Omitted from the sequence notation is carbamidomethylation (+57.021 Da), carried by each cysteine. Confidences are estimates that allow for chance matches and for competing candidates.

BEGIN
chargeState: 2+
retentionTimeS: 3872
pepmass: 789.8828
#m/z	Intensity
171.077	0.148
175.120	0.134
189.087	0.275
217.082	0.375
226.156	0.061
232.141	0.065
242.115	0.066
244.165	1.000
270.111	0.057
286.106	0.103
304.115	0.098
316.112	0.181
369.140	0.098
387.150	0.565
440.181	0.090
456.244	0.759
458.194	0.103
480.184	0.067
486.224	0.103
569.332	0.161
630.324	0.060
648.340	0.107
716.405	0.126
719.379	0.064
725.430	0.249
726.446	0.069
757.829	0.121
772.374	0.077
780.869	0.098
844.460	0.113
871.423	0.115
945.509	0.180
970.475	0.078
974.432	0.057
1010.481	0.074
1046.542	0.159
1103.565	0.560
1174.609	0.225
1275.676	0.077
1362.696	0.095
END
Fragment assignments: 244.165 = y2 +PK | 456.244 = y4 +PD | 569.332 = y5 +I | 716.405 = y6 +F | 844.460 = y7 +Q | 945.509 = y8 +T | 1046.542 = y9 +T | 1103.565 = y10 +G | 1174.609 = y11 +A | 1275.676 = y12 +T | 1362.696 = y13 +S | 217.082 = b2 +SE | 304.115 = b3 +S | 226.156 = y2-H2O | 286.106 = b3-H2O | 387.150 = b4-H2O | 458.194 = b5-H2O | 189.087 = a2 | 780.869 = prec-H2O^2+
Peptide: SESTAGTTQFIPDPK, probability 0.99
Modifications: none
Theoretical neutral mass: 1577.7573 Da
Matched intensity: 71%
Bonds covered: 11 of 14
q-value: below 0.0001
Precursor neutral mass: 1577.751 Da
Residues whose order the peaks leave open: S1-E2, P12-D13, P14-K15

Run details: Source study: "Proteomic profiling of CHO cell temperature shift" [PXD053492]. Species of origin: Cricetulus griseus. Sample details: strain: CHO-K1 (monoclonal antibody producing); material: cells; medium: SFM-II; treatment: temperature shift to 31 °C. Protein cleavage by trypsin. The spectra come from Orbitrap Eclipse, and fragmentation was by HCD.